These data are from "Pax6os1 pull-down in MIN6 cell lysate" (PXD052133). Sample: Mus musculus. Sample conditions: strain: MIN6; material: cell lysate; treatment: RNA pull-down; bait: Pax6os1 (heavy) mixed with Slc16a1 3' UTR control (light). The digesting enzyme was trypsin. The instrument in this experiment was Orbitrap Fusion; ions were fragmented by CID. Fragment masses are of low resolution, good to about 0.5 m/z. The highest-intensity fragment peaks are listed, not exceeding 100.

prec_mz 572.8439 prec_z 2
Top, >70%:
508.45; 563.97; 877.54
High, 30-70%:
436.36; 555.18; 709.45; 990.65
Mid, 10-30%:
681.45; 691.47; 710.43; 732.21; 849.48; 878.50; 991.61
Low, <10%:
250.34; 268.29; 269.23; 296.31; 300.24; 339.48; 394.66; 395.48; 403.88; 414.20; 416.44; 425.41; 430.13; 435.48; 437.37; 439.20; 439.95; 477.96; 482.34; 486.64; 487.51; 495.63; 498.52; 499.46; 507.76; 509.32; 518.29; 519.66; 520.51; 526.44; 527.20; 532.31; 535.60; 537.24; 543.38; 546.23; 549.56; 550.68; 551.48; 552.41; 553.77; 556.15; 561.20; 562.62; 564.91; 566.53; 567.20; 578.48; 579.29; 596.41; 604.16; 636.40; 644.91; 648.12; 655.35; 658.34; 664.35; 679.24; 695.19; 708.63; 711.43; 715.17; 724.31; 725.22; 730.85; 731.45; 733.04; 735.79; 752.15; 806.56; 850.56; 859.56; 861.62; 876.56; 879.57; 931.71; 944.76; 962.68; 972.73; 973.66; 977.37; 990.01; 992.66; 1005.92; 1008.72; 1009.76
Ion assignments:
- 436.36: y4
- 636.40: y6 +SL
- 508.45: y10²⁺
- 296.31: b2 +ER[Label:13C(6)15N(4)]
- 596.41: b6
- 709.45: b7 +L
- 806.56: b8 +P
- 877.54: b9 +A
- 990.65: b10 +L
- 691.47: b7-H2O
- 859.56: b9-H2O
- 681.45: a7
- 962.68: a10
- 849.48: y9 or a9
- 563.97: prec-H2O²⁺
- 437.37: y4 iso1
- 710.43: b7 iso1
- 878.50: b9 iso1
- 991.61: b10 iso1
Candidate: ER[Label:13C(6)15N(4)]GGVSLPALK[Label:13C(6)15N(2)] [very high]
Molecular formula: C37[13C]12H87N9[15N]6O15 | Calculated monoisotopic mass: 1143.6731 Da | Precursor mass error: +0.2 ppm | Share of listed intensity explained: 60% | Bonds covered: 8 of 10 | Neutral mass: 1143.673 Da